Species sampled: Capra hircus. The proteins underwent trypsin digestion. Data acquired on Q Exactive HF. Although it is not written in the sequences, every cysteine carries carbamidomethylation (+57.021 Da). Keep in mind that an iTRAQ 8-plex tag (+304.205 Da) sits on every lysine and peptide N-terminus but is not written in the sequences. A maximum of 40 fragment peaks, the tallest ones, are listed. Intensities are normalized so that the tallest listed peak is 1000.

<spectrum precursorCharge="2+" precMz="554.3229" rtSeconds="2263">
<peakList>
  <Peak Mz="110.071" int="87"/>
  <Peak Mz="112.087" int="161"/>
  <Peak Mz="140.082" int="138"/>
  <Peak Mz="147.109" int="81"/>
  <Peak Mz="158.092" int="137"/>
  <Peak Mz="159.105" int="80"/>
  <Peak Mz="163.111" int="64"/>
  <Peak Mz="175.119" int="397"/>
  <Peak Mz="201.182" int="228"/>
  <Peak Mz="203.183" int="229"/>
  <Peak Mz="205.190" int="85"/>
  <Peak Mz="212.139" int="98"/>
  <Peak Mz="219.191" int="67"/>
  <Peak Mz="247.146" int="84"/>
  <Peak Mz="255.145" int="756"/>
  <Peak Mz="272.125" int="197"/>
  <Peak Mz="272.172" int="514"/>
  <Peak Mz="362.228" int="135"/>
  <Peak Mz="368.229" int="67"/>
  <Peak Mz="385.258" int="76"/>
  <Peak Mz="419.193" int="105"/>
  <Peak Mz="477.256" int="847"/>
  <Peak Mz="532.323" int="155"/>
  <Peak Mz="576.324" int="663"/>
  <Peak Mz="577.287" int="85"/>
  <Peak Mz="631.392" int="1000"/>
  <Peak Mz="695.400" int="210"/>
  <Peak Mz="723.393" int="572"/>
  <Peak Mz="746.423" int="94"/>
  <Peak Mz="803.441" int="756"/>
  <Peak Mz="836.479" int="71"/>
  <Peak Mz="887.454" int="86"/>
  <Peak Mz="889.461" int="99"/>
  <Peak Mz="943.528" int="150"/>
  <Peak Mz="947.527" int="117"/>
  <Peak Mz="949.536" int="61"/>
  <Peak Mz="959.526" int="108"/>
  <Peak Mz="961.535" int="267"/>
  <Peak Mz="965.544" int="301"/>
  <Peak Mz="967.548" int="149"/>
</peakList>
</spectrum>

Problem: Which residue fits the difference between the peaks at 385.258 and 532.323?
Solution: The residue mass of phenylalanine (F) is 147.068, which matches the gap of 147.065.

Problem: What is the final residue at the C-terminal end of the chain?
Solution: R, that is, arginine.

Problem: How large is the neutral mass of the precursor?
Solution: Neutral mass: 1106.631 Da; formula: (m/z − 1.00728) × 2.

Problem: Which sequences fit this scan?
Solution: GDVFIPR
Reliability: 99%

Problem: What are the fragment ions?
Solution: immonium R-NH3 112.087 | y1-NH3 158.092 | y1 175.119 | internal-VF 247.146 | y2-NH3 255.145 | y2 272.172 | b1 362.228 | y3-NH3 368.229 | y3 385.258 | b2 477.256 | y4 532.323 | b3 576.324 | y5 631.392 | a4 695.400 | b4 723.393 | y6 746.423 | b5 836.479

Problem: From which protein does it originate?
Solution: Nephronectin (NPNT, A0A452F806), residues 419 to 425; the same sequence is also encoded elsewhere (other genes: 2).

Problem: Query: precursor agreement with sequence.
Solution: The error is -7.1 ppm, given a calculated m/z of 554.3268.

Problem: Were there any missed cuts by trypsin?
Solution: None.

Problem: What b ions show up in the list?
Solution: b1, b2, b3, b4 and b5.